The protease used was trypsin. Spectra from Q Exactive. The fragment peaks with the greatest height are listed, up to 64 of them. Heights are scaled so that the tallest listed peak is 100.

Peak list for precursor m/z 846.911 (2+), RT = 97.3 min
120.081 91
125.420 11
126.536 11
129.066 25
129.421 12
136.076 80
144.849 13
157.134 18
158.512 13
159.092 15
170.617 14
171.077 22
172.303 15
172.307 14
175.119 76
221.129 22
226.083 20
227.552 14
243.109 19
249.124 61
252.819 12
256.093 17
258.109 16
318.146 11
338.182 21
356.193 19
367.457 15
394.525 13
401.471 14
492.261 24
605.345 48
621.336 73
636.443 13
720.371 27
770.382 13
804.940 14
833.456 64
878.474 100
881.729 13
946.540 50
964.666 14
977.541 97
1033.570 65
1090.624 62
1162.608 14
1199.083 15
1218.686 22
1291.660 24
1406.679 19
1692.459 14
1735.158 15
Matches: {"GAGTDEESLIDILCTR": "almost certain"}
Modified residues: none
Elemental formula: C69H117N19O28S
Monoisotopic mass: 1691.8036 Da
Matched intensity: 30%
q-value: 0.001
Measured neutral mass: 1691.807 Da
Peaks accounted for:
120.081 91 ?
125.420 11 ?
126.536 11 ?
129.066 25 b2
129.421 12 ?
136.076 80 ?
144.849 13 ?
157.134 18 ?
158.512 13 ?
159.092 15 ?
170.617 14 ?
171.077 22 ?
172.303 15 ?
172.307 14 ?
175.119 76 y1
221.129 22 ?
226.083 20 ?
227.552 14 ?
243.109 19 ?
249.124 61 ?
252.819 12 ?
256.093 17 ?
258.109 16 ?
318.146 11 internal LCT
338.182 21 ?
356.193 19 ?
367.457 15 ?
394.525 13 ?
401.471 14 ?
492.261 24 y4
605.345 48 y5
621.336 73 ?
636.443 13 ?
720.371 27 y6
770.382 13 ?
804.940 14 ?
833.456 64 y7
878.474 100 ?
881.729 13 ?
946.540 50 y8
964.666 14 ?
977.541 97 ?
1033.570 65 y9
1090.624 62 ?
1162.608 14 y10
1199.083 15 ?
1218.686 22 ?
1291.660 24 y11
1406.679 19 y12
1692.459 14 ?
1735.158 15 ?